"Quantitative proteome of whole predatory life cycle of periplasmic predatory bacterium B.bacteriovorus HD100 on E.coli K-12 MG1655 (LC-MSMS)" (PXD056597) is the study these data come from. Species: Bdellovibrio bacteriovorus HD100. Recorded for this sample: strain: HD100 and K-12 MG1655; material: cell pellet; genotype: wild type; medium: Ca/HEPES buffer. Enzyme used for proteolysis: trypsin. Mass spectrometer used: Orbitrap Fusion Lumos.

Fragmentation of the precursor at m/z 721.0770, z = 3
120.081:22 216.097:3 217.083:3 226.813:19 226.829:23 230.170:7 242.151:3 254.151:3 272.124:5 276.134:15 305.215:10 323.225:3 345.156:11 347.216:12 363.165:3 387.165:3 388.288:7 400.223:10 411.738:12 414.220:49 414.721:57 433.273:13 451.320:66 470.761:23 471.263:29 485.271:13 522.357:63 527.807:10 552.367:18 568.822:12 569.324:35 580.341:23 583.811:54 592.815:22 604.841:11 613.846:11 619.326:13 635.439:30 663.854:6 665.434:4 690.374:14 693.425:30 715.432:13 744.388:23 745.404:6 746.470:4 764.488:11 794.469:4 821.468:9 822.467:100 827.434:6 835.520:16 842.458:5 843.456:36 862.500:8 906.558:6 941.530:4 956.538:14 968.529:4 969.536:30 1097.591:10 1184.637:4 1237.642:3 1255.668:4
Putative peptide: [TMTpro]-QFLEFQSAAAELAK[TMTpro]
Estimated confidence: confident
Formula: C87[13C]14H159N19[15N]4O28 | Calculated monoisotopic mass: 2160.2076 Da | Explained intensity: 43% | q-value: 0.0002 | Organism: Bdellovibrio bacteriovorus | Precursor neutral mass: 2160.209 Da
Peak labels:
120.081 22 F immonium
216.097 3 n/a
217.083 3 n/a
226.813 19 n/a
226.829 23 n/a
230.170 7 n/a
242.151 3 n/a
254.151 3 n/a
272.124 5 internal AAE
276.134 15 n/a
305.215 10 tag ion
323.225 3 n/a
345.156 11 internal FQS-H2O
347.216 12 n/a
363.165 3 internal FQS
387.165 3 n/a
388.288 7 n/a
400.223 10 n/a
411.738 12 n/a
414.220 49 n/a
414.721 57 n/a
433.273 13 b1+
451.320 66 y1+
470.761 23 n/a
471.263 29 n/a
485.271 13 n/a
522.357 63 y2+
527.807 10 n/a
552.367 18 n/a
568.822 12 n/a
569.324 35 n/a
580.341 23 b2+
583.811 54 n/a
592.815 22 n/a
604.841 11 n/a
613.846 11 n/a
619.326 13 n/a
635.439 30 y3+
663.854 6 n/a
665.434 4 a3+
690.374 14 n/a
693.425 30 b3+
715.432 13 n/a
744.388 23 n/a
745.404 6 n/a
746.470 4 y4-H2O+
764.488 11 y4+
794.469 4 a4+
821.468 9 n/a
822.467 100 b4+
827.434 6 n/a
835.520 16 y5+
842.458 5 n/a
843.456 36 n/a
862.500 8 n/a
906.558 6 y6+
941.530 4 n/a
956.538 14 n/a
968.529 4 n/a
969.536 30 b5+
1097.591 10 b6+
1184.637 4 b7+
1237.642 3 b8-H2O+
1255.668 4 b8+
Probably mixed in: [TMTpro]-EFYVLQSEFYTK[TMTpro] (3+), giving 552.367 = y2+ | 715.432 = y3+ | 744.388 = b3+ | 843.456 = b4+ | 862.500 = y4+ | 956.538 = b5+